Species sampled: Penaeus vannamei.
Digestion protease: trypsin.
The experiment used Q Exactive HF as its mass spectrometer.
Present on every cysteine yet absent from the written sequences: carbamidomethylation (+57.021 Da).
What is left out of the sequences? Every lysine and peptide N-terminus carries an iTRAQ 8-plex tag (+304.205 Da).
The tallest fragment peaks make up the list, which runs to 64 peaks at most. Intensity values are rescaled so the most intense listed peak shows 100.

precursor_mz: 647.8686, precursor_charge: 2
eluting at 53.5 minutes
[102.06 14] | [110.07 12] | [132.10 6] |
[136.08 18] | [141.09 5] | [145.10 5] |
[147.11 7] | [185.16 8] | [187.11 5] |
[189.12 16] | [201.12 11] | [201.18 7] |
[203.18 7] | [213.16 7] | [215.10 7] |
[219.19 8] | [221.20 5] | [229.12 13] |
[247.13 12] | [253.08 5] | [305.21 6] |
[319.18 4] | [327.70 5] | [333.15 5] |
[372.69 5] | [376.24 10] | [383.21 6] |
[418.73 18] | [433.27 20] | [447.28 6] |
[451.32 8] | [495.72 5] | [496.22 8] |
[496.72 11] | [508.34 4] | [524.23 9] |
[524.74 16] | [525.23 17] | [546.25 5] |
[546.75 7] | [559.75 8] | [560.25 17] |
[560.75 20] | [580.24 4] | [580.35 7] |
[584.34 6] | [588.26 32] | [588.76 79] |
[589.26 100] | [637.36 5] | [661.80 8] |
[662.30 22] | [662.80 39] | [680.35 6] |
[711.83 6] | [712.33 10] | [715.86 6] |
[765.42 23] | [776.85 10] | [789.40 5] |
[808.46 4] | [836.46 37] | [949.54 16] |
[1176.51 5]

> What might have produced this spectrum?
1) QFGQALVDL | 99%

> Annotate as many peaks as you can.
y1 = 132.10, y2 = 247.13, b1 = 433.27, b2 = 580.35, b3 = 637.36, b4 = 765.42, b5 = 836.46, b6 = 949.54, y2-H2O = 229.12, a5 = 808.46

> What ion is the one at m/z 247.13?
The ion at m/z 247.13 is y2, corresponding to the last 2 residues (DL), charge 1+.

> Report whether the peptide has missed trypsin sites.
Zero missed sites.

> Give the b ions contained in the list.
b1, b2, b3, b4, b5 and b6.

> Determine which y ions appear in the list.
y1 and y2.